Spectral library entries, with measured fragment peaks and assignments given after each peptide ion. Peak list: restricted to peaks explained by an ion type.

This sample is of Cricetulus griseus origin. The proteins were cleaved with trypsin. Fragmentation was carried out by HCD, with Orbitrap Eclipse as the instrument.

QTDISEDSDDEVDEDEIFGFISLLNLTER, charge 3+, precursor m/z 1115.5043
245.077; 269 = int. ED
327.134; 125 = b3-18
360.102; 122 = int. DDE
405.211; 206 = y3
441.200; 149 = b4-17
458.226; 165 = b4
489.145; 166 = int. DEDE
632.338; 451 = y5
745.417; 528 = y6
858.507; 280 = y7
945.527; 999 = y8
991.369; 145 = b9
1058.619; 435 = y9
1106.407; 120 = b10
1205.690; 196 = y10
1235.453; 195 = b11
1262.722; 680 = y11
1334.521; 215 = b12
1335.526; 238 = b12 isotope
1409.770; 625 = y12
1410.782; 673 = y12 isotope
1804.682; 127 = b16-18
1822.656; 176 = b16
Confidence: 99%

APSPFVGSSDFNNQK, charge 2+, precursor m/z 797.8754
157.098; 71 = int. VG
169.097; 281 = b2
185.092; 173 = int. PS
217.133; 257 = int. PF-28
228.135; 33 = a3
238.118; 73 = b3-18
245.128; 411 = int. PF
256.129; 233 = b3
257.160; 37 = y2-18
258.145; 54 = y2-17
275.171; 47 = y2
282.142; 30 = int. PSP
314.149; 105 = int. SPF-18
325.189; 27 = a4
332.162; 119 = int. SPF
344.194; 131 = int. PFV
353.180; 32 = b4
372.186; 34 = y3-17
389.215; 77 = y3
401.219; 61 = int. PFVG
429.212; 59 = int. PSPF
431.226; 55 = int. SPFV
472.253; 123 = a5
488.249; 43 = int. PFVGS
500.254; 89 = b5
503.256; 82 = y4
528.276; 81 = int. PSPFV
548.252; 41 = y10^2
571.320; 138 = a6
581.303; 40 = b6-18
599.319; 202 = b6
650.325; 168 = y5
661.310; 68 = y12-18^2
661.808; 80 = y12-17^2
670.317; 517 = y12^2
704.832; 40 = y13-18^2
713.828; 95 = y13^2
748.331; 31 = y6-17
762.356; 69 = y14^2
762.863; 92 = y14^2 isotope
765.343; 67 = y6
788.869; 44 = precursor-18^2
852.382; 139 = y7
939.407; 200 = y8
978.421; 36 = y9-18
979.410; 115 = y9-17
996.435; 999 = y9
1078.489; 54 = y10-17
1092.497; 35 = b11
1095.502; 513 = y10
1242.582; 190 = y11
1321.594; 39 = y12-18
1339.618; 294 = y12
1426.663; 264 = y13
Confidence: 99%

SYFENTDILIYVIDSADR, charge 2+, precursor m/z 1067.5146
175.118; 301 = y1
223.106; 320 = a2
251.103; 258 = b2
391.161; 121 = int. FEN
398.166; 117 = b3
448.215; 332 = y4
563.242; 289 = y5
676.327; 310 = y6
725.286; 89 = b6-17
775.388; 314 = y7
839.322; 73 = b7-18
840.308; 88 = b7-17
857.334; 108 = b7
938.456; 999 = y8
952.410; 72 = b8-18
953.389; 145 = b8-17
1051.540; 551 = y9
1083.486; 91 = b9
1164.622; 810 = y10
1277.721; 238 = y11
1392.740; 339 = y12
1493.776; 216 = y13
1494.787; 222 = y13 isotope
1590.803; 110 = y14-17
1607.815; 250 = y14
1736.892; 104 = y15
Confidence: 99%